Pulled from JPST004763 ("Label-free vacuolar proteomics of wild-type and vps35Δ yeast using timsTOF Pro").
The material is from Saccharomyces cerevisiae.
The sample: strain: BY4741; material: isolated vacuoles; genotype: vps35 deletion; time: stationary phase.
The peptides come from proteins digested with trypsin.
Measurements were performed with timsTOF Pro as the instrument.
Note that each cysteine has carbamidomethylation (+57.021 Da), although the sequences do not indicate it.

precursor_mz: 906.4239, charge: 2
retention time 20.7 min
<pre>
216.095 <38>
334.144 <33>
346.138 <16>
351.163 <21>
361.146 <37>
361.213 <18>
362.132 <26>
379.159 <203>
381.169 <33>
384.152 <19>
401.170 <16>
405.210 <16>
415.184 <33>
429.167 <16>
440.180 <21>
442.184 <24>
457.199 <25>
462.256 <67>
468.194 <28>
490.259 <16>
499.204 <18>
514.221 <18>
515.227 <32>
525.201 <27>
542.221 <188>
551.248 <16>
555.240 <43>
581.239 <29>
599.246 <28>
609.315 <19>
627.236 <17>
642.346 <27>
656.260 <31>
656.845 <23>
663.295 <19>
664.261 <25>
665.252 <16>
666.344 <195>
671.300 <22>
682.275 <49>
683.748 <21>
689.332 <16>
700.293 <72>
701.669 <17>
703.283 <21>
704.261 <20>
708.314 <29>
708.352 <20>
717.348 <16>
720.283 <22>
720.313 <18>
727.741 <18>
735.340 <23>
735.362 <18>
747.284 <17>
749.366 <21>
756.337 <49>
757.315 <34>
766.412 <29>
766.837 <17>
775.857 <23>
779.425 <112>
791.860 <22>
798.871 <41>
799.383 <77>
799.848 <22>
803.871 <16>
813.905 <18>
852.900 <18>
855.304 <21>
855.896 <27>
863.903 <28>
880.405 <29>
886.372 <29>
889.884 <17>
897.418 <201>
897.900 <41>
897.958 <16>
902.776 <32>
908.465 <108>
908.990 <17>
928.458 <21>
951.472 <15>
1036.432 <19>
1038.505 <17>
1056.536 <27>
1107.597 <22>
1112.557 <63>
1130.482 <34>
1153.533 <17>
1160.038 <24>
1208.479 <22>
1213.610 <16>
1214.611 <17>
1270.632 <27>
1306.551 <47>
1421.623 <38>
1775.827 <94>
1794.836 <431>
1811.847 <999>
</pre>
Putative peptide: TNYYGTGFELGFTDVK (firm)
Modified residues: none
Precursor error: -4.5 ppm
Matched intensity: 57%
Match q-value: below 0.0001
Protein: Transmembrane 9 superfamily member 2 (TMN2, Q04562)
Position in protein: 161-176
Protein's organism: Saccharomyces cerevisiae
Residues whose order the peaks leave open: D14-K16
Peak identities: 361.213 [y3 +DVK], 462.256 [y4 +T], 609.315 [y5 +F], 666.344 [y6 +G], 779.425 [y7 +L], 908.465 [y8 +E], 1112.557 [y10 +GF], 1213.610 [y11 +T], 1270.632 [y12 +G], 717.348 [y13++ +Y], 798.871 [y14++ +Y], 855.896 [y15++ +N], 216.095 [b2 +TN], 379.159 [b3 +Y], 542.221 [b4 +Y], 599.246 [b5 +G], 700.293 [b6 +T], 757.315 [b7 +G], 1038.505 [y9-NH3], 708.352 [y13-H2O++], 361.146 [b3-H2O], 362.132 [b3-NH3], 525.201 [b4-NH3], 581.239 [b5-H2O], 682.275 [b6-H2O], 886.372 [b8-H2O], 351.163 [a3], 897.418 [precursor-H2O++], 897.900 [precursor-NH3++], 1811.847 [precursor], 384.152 [YYG internal], 1214.611 [y11 isotope]